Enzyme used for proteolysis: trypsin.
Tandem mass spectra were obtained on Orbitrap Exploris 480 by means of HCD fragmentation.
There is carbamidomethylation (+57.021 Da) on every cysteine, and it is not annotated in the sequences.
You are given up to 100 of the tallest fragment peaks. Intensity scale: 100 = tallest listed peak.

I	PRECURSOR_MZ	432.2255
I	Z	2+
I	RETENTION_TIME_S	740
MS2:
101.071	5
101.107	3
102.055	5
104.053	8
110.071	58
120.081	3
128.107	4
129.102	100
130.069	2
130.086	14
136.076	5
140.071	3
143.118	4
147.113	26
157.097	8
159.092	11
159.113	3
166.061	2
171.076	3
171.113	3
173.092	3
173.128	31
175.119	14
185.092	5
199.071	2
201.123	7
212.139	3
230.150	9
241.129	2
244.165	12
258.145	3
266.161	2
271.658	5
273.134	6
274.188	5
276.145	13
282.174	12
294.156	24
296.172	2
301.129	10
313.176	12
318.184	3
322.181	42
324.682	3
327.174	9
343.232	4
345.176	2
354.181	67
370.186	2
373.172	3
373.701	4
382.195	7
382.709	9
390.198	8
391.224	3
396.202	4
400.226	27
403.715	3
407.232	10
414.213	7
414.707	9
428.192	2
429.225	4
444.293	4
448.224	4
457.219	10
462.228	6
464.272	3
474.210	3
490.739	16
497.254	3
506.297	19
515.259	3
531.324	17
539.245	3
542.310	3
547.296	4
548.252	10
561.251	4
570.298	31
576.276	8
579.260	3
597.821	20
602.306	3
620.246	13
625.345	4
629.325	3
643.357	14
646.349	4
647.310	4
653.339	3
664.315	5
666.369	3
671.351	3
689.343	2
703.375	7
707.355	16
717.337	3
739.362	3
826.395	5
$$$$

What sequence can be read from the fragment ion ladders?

For the precursor at m/z 432.2255 in charge state 2+, the neutral mass is 862.436 Da.

Beginning at water plus a proton (19.018), read the y ions from the C-terminus:
y1 147.113: +128.095 = K
y3 407.232: +260.119 = tentatively L/I + M(+15.99), or P + Y, order unknown
y5 707.355: +300.123 = tentatively H + Y, or N + W, order unknown
Last y ion to MH+: 156.09 = tentatively R, or G + V, order unknown

b ladder from the N-terminus, baseline proton = 1.007:
b(n) 157.097: +156.090 = tentatively R, or G + V, order unknown
b(n) 294.156: +137.059 = H
b(n) 457.219: +163.063 = Y
b(n) 570.298: +113.079 = L/I
b(n) 717.337: +147.039 = M(+15.99)
From the final b ion to the full peptide (MH+, water subtracted): 128.10 = K

These steps get as far as <156.090>HYLM[Oxidation]K, leaving the gaps open. L = Leu or Ile.

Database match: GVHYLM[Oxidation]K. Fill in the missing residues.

The gap of 156.090 is GV, calculated 156.090.
Calculated mass 862.437 Da; observed 862.436 Da.

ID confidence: high
Annotated peaks: 129.102 a2+; 354.181 y5++; 110.071 imm(H); 322.181 y5-CH4SO++; 570.298 b5+; 400.226 prec-CH4SO++; 147.113 y1+; 294.156 b3+; 506.297 y4-CH4SO+; 707.355 y5+; 643.357 y5-CH4SO+; 130.086 y1-NH3+; 276.145 b3-H2O+; 301.129 internal HY; 457.219 b4+; 407.232 y3+; 230.150 y2-CH4SO+; 157.097 b2+; 104.053 imm(M); 414.213 internal HYL; 273.134 internal HY-CO; 136.076 imm(Y); 429.225 a4+; 343.232 y3-CH4SO+; 561.251 internal HYLM[Oxidation]; 653.339 b6-CH4SO+; 542.310 a5+; 403.715 y6++; 717.337 b6+; 101.107 imm(K); 689.343 a6+; 266.161 a3+